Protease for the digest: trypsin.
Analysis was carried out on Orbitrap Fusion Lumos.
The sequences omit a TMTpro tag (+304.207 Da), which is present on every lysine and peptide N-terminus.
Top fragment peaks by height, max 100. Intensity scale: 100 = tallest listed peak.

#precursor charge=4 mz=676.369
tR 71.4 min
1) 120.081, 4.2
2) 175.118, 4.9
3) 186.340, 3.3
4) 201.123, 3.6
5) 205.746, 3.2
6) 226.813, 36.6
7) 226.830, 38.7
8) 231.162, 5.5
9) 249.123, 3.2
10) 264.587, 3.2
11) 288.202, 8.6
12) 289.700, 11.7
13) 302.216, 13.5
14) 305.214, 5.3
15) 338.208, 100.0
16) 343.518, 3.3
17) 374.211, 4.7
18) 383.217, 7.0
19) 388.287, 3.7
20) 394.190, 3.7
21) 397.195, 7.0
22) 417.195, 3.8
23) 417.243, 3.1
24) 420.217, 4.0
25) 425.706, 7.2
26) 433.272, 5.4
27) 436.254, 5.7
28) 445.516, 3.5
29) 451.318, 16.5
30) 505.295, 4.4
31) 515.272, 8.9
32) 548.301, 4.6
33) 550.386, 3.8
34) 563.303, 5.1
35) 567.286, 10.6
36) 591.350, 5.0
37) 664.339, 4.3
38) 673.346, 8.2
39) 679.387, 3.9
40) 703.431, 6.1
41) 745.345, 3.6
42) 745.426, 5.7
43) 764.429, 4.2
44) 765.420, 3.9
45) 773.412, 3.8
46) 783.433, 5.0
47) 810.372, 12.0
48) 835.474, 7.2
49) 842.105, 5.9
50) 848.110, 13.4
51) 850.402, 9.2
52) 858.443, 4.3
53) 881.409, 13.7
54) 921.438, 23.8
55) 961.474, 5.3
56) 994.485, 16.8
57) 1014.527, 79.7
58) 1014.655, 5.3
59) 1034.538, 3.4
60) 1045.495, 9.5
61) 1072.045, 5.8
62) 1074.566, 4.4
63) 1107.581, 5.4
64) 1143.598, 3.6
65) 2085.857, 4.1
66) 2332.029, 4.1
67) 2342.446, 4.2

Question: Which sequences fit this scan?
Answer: RVN(deam)GGLLVQDRDLGMVGAEELR
Probability correct: 98%
Next best: none found

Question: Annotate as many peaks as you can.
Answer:
175.118	y(1)
231.162	b(1)^2+
288.202	y(2)
305.214	tag ion
338.208	b(3)^2+
417.243	y(3)
505.295	b(11)^3+
664.339	y(12)-H2O^2+
673.346	y(12)^2+
679.387	b(10)^2+
773.412	y(7)
961.474	y(9)
1014.527	y(19)^2+
1072.045	y(20)^2+
1074.566	y(10)